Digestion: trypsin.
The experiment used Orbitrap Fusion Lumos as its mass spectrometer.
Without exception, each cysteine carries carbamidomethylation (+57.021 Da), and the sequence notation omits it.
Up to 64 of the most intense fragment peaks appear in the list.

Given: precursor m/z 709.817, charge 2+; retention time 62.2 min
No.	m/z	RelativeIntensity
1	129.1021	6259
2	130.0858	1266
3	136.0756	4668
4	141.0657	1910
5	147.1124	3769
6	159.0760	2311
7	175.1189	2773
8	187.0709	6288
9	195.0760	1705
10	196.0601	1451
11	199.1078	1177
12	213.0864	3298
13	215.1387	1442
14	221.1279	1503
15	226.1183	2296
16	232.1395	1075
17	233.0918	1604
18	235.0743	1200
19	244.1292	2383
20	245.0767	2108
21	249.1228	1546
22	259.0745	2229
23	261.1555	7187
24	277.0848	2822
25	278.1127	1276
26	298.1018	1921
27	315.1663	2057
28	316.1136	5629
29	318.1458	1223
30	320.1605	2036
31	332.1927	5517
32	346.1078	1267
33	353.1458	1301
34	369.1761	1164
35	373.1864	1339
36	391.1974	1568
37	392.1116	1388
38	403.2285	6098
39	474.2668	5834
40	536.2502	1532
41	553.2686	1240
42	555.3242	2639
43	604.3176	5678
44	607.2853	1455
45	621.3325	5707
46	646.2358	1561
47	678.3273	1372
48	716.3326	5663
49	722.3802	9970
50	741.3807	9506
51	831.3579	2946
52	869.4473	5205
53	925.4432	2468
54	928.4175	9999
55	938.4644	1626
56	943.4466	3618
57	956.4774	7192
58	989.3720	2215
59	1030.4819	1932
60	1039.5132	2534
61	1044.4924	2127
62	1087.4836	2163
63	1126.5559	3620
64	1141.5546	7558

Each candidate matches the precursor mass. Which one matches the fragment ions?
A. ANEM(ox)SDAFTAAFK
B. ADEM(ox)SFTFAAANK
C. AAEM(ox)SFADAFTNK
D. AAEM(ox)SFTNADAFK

Chosen: B (ADEM(ox)SFTFAAANK).

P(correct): 99%
Interpreted peaks: 129.1021 y1-H2O, 130.0858 y1-NH3, 147.1124 y1, 159.0760 a2, 187.0709 b2, 221.1279 internal FT-CO, 235.0743 internal M(ox)S, 244.1292 y2-NH3, 245.0767 internal DE, 249.1228 internal FT, 259.0745 internal EM(ox)-H2O, 261.1555 y2, 277.0848 internal EM(ox), 298.1018 b3-H2O, 315.1663 y3-NH3, 316.1136 b3, 320.1605 internal TFA, 332.1927 y3, 391.1974 internal TFAA, 392.1116 internal DEM(ox), 403.2285 y4, 474.2668 y5, 621.3325 y6, 722.3802 y7, 869.4473 y8, 938.4644 y9-H2O, 956.4774 y9, 1039.5132 y10-CH4SO